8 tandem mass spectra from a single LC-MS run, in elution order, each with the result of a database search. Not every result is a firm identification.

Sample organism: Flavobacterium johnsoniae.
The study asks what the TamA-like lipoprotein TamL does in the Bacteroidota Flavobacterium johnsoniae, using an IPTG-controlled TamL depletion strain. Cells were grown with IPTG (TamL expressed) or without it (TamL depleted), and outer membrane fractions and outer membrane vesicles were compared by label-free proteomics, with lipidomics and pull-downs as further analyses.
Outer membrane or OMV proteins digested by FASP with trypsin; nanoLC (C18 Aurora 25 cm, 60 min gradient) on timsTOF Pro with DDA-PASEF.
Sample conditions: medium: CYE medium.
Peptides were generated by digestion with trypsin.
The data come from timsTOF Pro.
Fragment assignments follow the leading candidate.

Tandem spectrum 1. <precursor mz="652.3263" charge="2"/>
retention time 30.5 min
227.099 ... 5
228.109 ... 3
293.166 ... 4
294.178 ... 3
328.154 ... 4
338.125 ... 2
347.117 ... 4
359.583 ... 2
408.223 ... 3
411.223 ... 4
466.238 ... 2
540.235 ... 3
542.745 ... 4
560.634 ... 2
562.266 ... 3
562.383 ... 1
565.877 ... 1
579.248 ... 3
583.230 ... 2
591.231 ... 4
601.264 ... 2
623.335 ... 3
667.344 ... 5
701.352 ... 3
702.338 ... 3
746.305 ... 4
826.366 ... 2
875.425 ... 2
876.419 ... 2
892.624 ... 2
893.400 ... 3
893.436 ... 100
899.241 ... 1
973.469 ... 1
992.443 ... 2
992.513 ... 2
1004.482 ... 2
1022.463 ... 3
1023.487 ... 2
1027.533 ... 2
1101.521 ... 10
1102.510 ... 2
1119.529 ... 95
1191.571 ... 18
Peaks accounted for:
294.18,y2
408.22,y3
667.34,y6
893.44,y8
1119.53,y10
411.22,b4
875.43,y8-18
1101.52,y10-18
1102.51,y10-17
Best match: LAPEPETTGNFK [confident, 99%]
Mods: none | Calculated monoisotopic mass: 1302.6456 Da | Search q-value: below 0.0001 | Order taken from the database: L1-A2, P3-E4, P5-E6, T7-G9, F11-K12

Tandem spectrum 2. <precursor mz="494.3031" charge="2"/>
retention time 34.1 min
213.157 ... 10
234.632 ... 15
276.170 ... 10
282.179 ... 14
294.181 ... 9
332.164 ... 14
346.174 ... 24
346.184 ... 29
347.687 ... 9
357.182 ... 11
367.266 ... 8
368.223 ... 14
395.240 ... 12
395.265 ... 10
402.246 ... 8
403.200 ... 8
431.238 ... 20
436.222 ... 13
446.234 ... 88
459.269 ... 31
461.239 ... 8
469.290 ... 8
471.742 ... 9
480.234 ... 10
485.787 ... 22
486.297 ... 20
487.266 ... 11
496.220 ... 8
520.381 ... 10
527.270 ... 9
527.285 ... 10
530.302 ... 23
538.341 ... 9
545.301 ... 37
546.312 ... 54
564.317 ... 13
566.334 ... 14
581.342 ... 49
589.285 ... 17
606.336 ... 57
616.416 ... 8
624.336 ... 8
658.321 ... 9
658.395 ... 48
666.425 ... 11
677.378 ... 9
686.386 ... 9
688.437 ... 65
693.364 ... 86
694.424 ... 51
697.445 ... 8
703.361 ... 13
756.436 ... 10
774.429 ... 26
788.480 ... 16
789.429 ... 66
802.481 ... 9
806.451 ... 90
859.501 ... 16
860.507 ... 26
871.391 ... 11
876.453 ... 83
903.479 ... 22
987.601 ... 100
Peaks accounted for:
294.18,y2
688.44,y6
802.48,y7
859.50,y8
234.63,b5^2
581.34,b6
694.42,b7
276.17,y2-18
564.32,b6-17
666.43,a7
485.79,precursor-17^2
987.60,precursor
Best match: KGNPALIFK [confident, 99%]
Mods: none | Calculated monoisotopic mass: 986.5913 Da | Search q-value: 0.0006 | Source protein: Lycopene beta-cyclase (SAMN05444388_108104, A0A1M5RD12) | Position in protein: 350-358 | Taxon: Flavobacterium johnsoniae | Order taken from the database: P4-A5, F8-K9

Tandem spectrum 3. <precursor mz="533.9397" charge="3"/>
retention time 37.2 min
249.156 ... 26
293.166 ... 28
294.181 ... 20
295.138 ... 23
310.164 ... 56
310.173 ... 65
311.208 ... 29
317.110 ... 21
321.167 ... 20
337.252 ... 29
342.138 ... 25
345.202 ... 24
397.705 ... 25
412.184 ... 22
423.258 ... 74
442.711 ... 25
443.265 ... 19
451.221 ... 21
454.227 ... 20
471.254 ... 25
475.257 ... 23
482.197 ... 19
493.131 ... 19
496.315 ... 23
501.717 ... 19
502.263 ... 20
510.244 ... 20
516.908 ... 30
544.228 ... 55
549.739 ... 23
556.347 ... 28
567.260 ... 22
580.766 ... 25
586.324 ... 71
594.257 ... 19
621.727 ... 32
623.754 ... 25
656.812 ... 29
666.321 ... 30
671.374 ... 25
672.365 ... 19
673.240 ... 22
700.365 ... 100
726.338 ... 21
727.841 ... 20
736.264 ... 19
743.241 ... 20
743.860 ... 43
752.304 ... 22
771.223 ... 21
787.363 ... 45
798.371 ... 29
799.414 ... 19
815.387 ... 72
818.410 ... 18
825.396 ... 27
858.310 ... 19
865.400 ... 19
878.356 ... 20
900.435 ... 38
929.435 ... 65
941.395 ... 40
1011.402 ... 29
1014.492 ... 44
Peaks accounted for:
310.17,y2
423.26,y3
586.32,y4
700.37,y5
815.39,y6
929.44,y7
743.86,y12^2
556.35,b5
671.37,b6
900.44,b8
1014.49,b9
798.37,y6-17
580.77,b10-17^2
317.11,internal SND
Best match: LKISNDNDNYLYK [confident, 99%]
Mods: none | Calculated monoisotopic mass: 1598.7940 Da | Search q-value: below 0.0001 | Source protein: Outer membrane receptor for ferrienterochelin and colicins (SAMN05444388_103236, A0A1M5KW87) | Position in protein: 289-301 | Taxon: Flavobacterium johnsoniae | Order taken from the database: K2-N5, Y12-K13

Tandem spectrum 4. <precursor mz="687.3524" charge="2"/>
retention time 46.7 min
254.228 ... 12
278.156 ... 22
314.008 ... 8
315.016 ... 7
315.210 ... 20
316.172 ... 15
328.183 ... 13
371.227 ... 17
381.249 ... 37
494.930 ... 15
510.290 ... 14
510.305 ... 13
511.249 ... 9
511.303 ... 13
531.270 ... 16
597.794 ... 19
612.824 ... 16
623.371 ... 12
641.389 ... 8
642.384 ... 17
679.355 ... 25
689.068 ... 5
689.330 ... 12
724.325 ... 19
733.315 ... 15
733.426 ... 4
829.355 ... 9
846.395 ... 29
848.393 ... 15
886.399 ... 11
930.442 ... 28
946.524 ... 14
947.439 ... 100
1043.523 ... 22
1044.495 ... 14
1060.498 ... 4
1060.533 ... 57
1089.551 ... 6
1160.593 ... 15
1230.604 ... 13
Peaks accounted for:
733.32,y6
846.40,y7
947.44,y8
1060.53,y9
641.39,b6
510.29,b5-18
623.37,b6-18
Best match: VDVITINDEEAR [probable, 90%]
Mods: none | Calculated monoisotopic mass: 1372.6834 Da | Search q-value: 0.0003 | Order taken from the database: V1-V3, N7-R12

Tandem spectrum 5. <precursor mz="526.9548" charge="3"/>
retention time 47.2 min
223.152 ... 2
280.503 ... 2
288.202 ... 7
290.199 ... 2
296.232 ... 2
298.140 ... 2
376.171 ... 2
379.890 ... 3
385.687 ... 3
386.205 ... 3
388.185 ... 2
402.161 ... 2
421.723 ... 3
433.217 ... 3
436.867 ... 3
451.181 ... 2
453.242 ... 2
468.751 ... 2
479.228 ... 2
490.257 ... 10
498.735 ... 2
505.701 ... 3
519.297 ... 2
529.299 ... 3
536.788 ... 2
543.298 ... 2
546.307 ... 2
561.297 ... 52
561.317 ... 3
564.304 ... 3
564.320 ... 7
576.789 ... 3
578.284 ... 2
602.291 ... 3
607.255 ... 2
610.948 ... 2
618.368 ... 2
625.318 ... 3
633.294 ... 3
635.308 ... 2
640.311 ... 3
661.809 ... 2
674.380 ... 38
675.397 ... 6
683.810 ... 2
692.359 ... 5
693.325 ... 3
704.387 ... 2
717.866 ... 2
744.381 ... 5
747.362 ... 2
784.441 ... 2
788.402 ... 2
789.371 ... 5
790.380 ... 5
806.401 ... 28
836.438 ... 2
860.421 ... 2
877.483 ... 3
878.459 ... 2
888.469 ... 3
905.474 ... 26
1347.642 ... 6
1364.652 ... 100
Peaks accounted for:
288.20,y2
490.26,y4
561.30,y5
674.38,y6
692.36,b6
806.40,b7
905.47,b8
453.24,b8^2
386.21,y3-17
789.37,b7-17
536.79,b10-17^2
402.16,internal GTEN
451.18,internal YGTE
Best match: KLYGTENVIASDIR [probable, 90%]
Mods: none | Calculated monoisotopic mass: 1577.8413 Da | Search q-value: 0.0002 | Order taken from the database: K1-E6, S11-D12, I13-R14

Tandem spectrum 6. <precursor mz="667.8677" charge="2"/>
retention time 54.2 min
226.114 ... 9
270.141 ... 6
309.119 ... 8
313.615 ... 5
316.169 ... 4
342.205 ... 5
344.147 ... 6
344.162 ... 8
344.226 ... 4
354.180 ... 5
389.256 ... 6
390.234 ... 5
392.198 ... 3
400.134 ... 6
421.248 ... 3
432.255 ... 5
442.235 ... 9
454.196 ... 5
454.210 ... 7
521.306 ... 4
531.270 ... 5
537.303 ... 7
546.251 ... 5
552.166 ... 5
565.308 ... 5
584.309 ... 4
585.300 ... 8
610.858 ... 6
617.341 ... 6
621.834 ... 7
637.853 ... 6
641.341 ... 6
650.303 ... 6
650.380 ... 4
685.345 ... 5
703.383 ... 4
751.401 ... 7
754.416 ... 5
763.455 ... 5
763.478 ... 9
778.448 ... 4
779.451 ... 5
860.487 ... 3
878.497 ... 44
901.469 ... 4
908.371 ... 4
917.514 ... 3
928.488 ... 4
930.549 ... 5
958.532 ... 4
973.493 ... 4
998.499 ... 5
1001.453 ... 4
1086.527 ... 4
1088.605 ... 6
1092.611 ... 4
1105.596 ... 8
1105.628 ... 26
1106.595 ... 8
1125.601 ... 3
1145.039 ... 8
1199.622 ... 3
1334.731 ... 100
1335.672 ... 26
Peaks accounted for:
390.23,y3
537.30,y4
650.38,y5
763.48,y6
878.50,y7
1105.63,y9
617.34,y10^2
344.16,b3
685.35,b6
860.49,y7-18
1088.61,y9-17
928.49,b8-17
1334.73,precursor
389.26,internal IFK
Best match: TQNLDLIFKDK [confident, 99%]
Mods: none | Calculated monoisotopic mass: 1333.7242 Da | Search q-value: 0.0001 | Source protein: histidine kinase (SAMN05444388_108115, A0A1M5RET5) | Position in protein: 67-77 | Taxon: Flavobacterium johnsoniae | Order taken from the database: K9-K11

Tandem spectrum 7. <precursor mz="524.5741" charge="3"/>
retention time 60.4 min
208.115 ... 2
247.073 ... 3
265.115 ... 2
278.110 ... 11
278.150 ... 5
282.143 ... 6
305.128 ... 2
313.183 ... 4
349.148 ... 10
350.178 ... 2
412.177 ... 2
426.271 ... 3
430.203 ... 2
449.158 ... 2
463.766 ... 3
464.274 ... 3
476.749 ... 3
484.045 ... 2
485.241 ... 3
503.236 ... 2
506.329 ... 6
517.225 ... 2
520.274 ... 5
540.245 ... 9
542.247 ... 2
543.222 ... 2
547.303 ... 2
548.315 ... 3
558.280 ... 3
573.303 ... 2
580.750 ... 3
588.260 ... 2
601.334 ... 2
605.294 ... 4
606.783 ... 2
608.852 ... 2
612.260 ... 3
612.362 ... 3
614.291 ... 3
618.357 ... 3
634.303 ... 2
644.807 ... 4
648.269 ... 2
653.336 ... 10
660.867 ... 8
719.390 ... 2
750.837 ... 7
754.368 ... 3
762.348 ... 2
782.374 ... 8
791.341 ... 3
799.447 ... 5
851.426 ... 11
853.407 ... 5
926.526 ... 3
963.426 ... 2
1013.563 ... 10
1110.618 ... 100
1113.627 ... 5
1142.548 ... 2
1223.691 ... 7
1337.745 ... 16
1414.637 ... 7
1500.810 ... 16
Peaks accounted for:
278.15,y2
540.25,y4
653.34,y5
782.37,y6
853.41,y7
614.29,y10^2
750.84,y13^2
588.26,b6
605.29,y10-18^2
Best match: ASEGKDMAELFDMK [probable, 90%]
Mods: none | Calculated monoisotopic mass: 1570.7007 Da | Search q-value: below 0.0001 | Source protein: Dihydroorotase (SAMN05444388_105193, A0A1M5P0L5) | Position in protein: 129-142 | Taxon: Flavobacterium johnsoniae | Order taken from the database: S2-G4, K5-D6, F11-D12, M13-K14
Probably mixed in: AYNLPSKEYFVLK, charge 3, m/z 524.62; its peaks: b3 349.15, y4 506.33, y7 926.53, y8 1013.56, y9 1110.62, y10 1223.69, y11 1337.75, y12 1500.81

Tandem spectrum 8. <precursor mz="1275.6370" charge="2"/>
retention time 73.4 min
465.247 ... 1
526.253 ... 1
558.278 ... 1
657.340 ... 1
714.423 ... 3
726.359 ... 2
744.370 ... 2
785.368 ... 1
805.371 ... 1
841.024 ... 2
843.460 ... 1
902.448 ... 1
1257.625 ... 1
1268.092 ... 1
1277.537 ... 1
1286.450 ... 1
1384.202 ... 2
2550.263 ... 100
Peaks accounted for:
714.42,y6
843.46,y7
558.28,b7
657.34,b8
744.37,b9
902.45,b11
726.36,b9-18
2550.26,precursor
Best match: IGMGGAAVSSADTGAFGSGIELNAIQR [possible, 60%]